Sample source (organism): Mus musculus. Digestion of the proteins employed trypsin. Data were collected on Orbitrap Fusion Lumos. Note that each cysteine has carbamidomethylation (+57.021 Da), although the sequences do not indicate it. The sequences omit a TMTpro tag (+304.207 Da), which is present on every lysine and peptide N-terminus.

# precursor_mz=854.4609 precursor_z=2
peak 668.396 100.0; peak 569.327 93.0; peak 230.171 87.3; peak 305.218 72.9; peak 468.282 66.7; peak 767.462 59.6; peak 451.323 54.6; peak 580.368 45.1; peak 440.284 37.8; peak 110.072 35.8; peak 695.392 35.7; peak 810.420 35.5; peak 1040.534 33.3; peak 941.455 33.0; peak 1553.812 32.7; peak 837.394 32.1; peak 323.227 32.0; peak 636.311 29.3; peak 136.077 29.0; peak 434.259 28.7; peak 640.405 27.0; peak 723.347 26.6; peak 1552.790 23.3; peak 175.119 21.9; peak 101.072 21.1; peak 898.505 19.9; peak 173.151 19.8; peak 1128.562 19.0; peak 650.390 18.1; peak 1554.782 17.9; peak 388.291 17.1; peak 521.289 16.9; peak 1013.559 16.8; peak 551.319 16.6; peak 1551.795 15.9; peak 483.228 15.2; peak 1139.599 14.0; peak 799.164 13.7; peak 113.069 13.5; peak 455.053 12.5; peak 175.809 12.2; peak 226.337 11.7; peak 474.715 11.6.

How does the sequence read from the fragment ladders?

The precursor is at m/z 854.4609, its charge is 2+, and its neutral mass is 1706.907 Da.

y series from the C-terminal end, starting value H2O + H+ (19.018):
y1 451.323: +432.305 = K(+304.21)
y2 580.368: +129.045 = E
y3 695.392: +115.024 = D
y4 810.420: +115.028 = D
y5 941.455: +131.035 = M
y6 1040.534: +99.079 = V
y7 1139.599: +99.065 = V
Last y ion to MH+: 568.32 = a gap that may be T + Y, after taking off the terminal +304.21 (this step gives no order)

b ions in order from the N-terminus, measured from a proton (1.007):
b1 468.282: +467.275 = Y with the terminal +304.21
b2 569.327: +101.045 = T
b3 668.396: +99.069 = V
b4 767.462: +99.066 = V
b5 898.505: +131.043 = M
b7 1128.562: +230.057 = a gap consistent with D + D
From: last b ion; to: whole peptide (MH+ - H2O); difference: 561.34 = a gap that may be E + K(+304.21) (this step gives no order)

Assigned peptide YTVVMDDEK, theoretical mass 1706.905 Da.

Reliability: 0.99
Matched peaks:
  451.323 y1
  580.368 y2
  695.392 y3
  810.420 y4
  941.455 y5
  1040.534 y6
  1139.599 y7
  468.282 b1
  569.327 b2
  668.396 b3
  767.462 b4
  898.505 b5
  1128.562 b7
  551.319 b2-H2O
  650.390 b3-H2O
  440.284 a1
  640.405 a3
  136.077 imm(Y)
  305.218 tag ion